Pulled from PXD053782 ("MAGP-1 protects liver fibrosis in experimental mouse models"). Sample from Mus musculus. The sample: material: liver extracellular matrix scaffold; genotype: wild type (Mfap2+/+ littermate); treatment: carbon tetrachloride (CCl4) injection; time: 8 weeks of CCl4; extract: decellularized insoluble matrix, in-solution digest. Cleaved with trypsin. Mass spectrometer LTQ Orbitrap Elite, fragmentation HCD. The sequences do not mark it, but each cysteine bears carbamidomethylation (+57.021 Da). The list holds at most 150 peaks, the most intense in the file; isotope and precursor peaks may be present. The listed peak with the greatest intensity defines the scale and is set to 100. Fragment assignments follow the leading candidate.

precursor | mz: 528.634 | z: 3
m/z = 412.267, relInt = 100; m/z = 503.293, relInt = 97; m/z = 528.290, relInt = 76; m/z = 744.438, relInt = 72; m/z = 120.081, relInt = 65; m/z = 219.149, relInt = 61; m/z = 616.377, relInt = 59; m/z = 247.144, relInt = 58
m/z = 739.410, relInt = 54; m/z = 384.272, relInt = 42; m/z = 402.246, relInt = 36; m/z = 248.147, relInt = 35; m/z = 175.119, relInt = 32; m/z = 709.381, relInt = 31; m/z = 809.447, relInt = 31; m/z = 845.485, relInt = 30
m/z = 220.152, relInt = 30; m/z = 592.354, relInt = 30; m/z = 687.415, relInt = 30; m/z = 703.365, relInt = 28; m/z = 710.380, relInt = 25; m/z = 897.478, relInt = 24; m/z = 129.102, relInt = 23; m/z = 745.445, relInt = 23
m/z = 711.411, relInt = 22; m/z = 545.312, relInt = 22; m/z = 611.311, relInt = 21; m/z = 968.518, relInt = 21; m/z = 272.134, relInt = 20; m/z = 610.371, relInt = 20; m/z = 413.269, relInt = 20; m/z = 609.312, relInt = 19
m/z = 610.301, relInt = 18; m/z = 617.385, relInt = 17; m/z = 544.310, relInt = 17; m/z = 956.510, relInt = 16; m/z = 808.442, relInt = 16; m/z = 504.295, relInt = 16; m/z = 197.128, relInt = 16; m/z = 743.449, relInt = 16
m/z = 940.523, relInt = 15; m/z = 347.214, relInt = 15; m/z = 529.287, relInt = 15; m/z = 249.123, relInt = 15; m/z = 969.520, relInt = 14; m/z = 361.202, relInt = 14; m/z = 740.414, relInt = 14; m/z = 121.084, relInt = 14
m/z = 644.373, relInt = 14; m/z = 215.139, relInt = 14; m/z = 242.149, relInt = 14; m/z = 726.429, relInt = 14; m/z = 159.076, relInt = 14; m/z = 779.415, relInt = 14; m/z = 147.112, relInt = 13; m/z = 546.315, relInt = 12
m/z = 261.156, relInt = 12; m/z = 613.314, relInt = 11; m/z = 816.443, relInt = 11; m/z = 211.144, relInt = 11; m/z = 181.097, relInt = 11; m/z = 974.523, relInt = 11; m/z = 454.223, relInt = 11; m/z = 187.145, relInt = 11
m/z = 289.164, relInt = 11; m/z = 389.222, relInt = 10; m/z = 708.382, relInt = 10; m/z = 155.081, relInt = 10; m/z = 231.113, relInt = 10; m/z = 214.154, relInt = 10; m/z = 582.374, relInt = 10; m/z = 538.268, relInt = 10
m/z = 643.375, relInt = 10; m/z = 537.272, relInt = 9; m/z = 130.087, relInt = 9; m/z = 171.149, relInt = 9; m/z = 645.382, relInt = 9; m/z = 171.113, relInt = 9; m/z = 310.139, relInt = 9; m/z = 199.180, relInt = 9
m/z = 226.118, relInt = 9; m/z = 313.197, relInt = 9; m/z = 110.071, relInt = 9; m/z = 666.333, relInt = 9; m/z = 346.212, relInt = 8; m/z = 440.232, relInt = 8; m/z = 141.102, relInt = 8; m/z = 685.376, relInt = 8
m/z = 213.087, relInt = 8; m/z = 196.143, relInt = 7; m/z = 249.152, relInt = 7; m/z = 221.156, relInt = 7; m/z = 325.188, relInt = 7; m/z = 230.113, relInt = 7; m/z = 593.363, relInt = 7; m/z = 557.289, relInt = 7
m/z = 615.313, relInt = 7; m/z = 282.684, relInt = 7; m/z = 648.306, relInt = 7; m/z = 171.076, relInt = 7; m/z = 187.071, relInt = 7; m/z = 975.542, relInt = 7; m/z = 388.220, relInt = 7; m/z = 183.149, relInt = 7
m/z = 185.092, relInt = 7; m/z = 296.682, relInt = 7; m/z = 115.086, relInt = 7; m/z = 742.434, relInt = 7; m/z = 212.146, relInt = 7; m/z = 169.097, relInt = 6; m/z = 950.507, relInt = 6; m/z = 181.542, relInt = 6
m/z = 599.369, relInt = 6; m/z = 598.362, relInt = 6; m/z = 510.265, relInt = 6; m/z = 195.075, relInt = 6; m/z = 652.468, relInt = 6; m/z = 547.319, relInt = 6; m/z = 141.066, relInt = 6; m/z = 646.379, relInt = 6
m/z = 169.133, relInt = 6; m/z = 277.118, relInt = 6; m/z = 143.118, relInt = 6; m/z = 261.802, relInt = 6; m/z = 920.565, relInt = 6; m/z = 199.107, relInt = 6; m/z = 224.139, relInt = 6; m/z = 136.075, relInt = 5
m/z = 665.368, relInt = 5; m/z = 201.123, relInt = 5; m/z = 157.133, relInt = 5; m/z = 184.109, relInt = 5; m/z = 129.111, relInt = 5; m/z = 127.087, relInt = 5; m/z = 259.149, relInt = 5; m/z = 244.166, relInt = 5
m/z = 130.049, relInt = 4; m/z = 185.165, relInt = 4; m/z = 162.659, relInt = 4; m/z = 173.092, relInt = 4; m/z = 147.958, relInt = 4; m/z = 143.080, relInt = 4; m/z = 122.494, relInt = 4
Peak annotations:
175.119	y1
289.164	y2
402.246	y3
503.293	y4
616.377	y5
687.415	y6
744.438	y7
845.485	y8
974.523	y9
313.197	b3
412.267	b4
610.371	b6
739.410	b7
897.478	b9
968.518	b10
272.134	y2-17
598.362	y5-18
726.429	y7-18
956.510	y9-18
120.081	b2-17^2
592.354	b6-18
296.682	b6-18^2
361.202	b7-18^2
950.507	b10-18
129.111	a1
384.272	a4
582.374	a6
711.411	a7
940.523	a10
141.066	int. TG-18
159.076	int. TG
169.133	int. VP-28
171.113	int. PT-28
181.097	int. PT-18
187.145	int. LT-28
197.128	int. VP
199.107	int. PT
215.139	int. LT
230.113	int. TGA
242.149	int. GAL
413.269	b4 iso1
504.295	y4 iso1
593.363	b6-18 iso1
617.385	y5 iso1
740.414	b7 iso1
745.445	y7 iso1
969.520	b10 iso1
Candidate peptides: {"RVGVPTETGALTLNR": "confident"}
Molecular formula: C67H118N22O22 | Calculated monoisotopic mass: 1582.8791 Da | Share of listed intensity explained: 49% | Protein match: 3-ketoacyl-CoA thiolase, mitochondrial (Acaa2, Q8BWT1) | Protein positions: 76-90 | Organism: Mus musculus | Neutral mass: 1582.880 Da | Specificity: one end was not made by the enzyme | Order not fixed by the main ion series: R1-G3, P5-T6